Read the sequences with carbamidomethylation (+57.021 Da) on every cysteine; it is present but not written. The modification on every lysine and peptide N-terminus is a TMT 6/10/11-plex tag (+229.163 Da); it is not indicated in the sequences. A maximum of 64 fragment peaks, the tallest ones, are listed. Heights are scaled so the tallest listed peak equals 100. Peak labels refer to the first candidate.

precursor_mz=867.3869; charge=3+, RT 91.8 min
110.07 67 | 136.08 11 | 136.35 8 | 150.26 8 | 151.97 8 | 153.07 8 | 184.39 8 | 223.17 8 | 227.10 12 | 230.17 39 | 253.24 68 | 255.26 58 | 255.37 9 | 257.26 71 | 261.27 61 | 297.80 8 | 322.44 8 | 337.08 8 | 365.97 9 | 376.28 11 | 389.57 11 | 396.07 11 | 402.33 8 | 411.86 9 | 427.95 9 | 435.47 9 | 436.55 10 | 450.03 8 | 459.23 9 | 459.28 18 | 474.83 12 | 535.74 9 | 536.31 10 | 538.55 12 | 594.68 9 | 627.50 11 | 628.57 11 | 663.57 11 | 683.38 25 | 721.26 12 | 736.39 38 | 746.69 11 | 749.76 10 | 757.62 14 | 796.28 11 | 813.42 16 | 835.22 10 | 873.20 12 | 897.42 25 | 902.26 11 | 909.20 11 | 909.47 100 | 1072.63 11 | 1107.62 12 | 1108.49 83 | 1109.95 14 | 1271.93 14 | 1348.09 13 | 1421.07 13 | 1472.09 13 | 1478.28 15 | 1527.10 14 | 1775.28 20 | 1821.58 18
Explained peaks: y1 at 376.28, y2 at 536.31, y3 at 683.38, y5 at 909.47, b3 at 459.28, b5 at 736.39, b8 at 1108.49, imm(H) at 110.07, imm(Y) at 136.08, intact tag at 230.17
Possible identities: {"AGTYNCPDHSDEDPEFCK": 0.90}
PTMs: only the fixed ones | Elemental formula: C104[13C]8H164N26[15N]2O39S2 | Theoretical neutral mass: 2599.1361 Da | Intensity explained: 33% | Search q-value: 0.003 | Stretches of unproven order: A1-T3, Y4-N5, C6-D8, H9-D13, P14-E15

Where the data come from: Species sampled: Mytilus galloprovincialis. Sample conditions: run type: fraction series; material: gills; mixed conditions: control, solvent control (acetone) and TDCPP 10 µg/L at 7 and 28 days; extract: high pH reversed-phase peptide fraction; fraction: fraction 1. Cleaved with trypsin. Instrument = LTQ Orbitrap Elite.